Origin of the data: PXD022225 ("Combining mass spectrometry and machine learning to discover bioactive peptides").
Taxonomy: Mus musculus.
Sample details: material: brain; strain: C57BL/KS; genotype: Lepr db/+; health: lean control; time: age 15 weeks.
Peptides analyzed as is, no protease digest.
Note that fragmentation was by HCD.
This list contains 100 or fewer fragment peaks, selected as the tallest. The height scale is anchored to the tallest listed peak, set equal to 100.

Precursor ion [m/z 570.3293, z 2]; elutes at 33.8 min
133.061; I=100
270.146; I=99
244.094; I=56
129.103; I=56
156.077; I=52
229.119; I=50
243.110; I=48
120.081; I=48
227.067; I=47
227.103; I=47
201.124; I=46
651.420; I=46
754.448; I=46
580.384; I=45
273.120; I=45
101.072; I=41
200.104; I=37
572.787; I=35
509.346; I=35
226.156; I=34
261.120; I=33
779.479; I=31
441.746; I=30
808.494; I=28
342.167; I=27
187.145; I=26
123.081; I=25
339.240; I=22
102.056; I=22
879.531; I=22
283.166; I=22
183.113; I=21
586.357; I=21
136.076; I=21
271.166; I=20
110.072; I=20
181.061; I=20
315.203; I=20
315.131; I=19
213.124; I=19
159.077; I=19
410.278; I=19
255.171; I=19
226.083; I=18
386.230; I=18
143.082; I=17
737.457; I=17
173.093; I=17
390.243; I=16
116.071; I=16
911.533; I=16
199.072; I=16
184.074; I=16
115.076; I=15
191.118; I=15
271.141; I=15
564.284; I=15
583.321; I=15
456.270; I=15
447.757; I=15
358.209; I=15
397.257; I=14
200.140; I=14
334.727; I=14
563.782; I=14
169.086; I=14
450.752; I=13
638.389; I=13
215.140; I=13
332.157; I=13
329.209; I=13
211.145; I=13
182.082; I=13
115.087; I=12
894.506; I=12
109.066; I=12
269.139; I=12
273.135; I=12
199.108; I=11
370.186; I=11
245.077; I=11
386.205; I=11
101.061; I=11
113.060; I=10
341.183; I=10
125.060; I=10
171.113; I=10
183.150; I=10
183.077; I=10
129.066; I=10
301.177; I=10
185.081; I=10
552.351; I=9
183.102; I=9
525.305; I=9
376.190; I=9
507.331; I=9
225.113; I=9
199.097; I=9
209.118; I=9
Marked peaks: y1 +N (133.061), y2 +Q (261.120), y3 +A (332.157), y9 (911.533), y9 2+ (456.270), b2 +LD (229.119), b6 (638.389), b7 +V (737.457), b8 +A (808.494), b9 +A (879.531), y2-H2O (243.110), y2-NH3 (244.094), y3-NH3 (315.131), y9-NH3 (894.506), y9-NH3 2+ (447.757), a2 (201.124), int AAQ (271.141), int PKI (339.240), int DPK (341.183), int PKIA (410.278), int PKIAV (509.346), int PKIAVA (580.384), imm. Q (101.072)
Top hit: LDPKIAVAAQN - 0.99
Modified residues: none; Theoretical neutral mass: 1138.6346 Da; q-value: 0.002; Taxon: Mus musculus; Precursor neutral mass: 1138.644 Da; Residues whose order the peaks leave open: L1-D2, P3-A6